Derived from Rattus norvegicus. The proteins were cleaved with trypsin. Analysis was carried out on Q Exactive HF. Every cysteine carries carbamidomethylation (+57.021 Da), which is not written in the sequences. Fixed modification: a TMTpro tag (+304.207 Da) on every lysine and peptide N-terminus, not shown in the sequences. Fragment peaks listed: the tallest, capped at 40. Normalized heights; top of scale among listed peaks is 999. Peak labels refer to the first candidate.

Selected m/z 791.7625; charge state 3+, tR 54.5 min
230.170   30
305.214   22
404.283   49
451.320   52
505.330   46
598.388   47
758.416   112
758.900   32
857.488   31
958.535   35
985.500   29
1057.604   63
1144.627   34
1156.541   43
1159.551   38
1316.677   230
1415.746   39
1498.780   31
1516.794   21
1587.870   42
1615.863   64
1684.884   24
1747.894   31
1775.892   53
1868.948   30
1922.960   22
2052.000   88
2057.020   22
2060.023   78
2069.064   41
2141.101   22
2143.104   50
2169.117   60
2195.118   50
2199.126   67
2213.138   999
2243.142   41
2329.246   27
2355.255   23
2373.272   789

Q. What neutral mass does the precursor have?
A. 2372.266 Da, the result of (m/z minus 1.00728) times 3.

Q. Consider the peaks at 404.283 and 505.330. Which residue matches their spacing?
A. Gap of 101.047 observed, consistent with residue mass 101.048 for threonine (T).

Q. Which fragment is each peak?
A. 451.320 -> y1 +K | 598.388 -> y2 +F | 758.416 -> y3 +C | 857.488 -> y4 +V | 958.535 -> y5 +T | 1057.604 -> y6 +V | 1868.948 -> y13 | 985.500 -> y14^2+ +T | 404.283 -> b1 +V | 505.330 -> b2 +T | 1144.627 -> b7 | 1316.677 -> b9 +GD | 1415.746 -> b10 +V | 1516.794 -> b11 +T | 758.900 -> b11^2+ | 1615.863 -> b12 +V | 1775.892 -> b13 +C | 1922.960 -> b14 +F | 1498.780 -> b11-18 | 1587.870 -> a12 | 1747.894 -> a13 | 2373.272 -> prec | 305.214 -> whole tag

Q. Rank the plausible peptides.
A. VTPQREEGDVTVCFK
Certainty: 0.99
Next best: nothing close

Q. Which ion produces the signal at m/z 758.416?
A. The annotation at m/z 758.416 is y3, which stands for the last 3 residues (CFK), charge 1+.

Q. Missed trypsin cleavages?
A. 1 in total, after R5.

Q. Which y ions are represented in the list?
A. y1, y2, y3, y4, y5, y6, y13 and y14.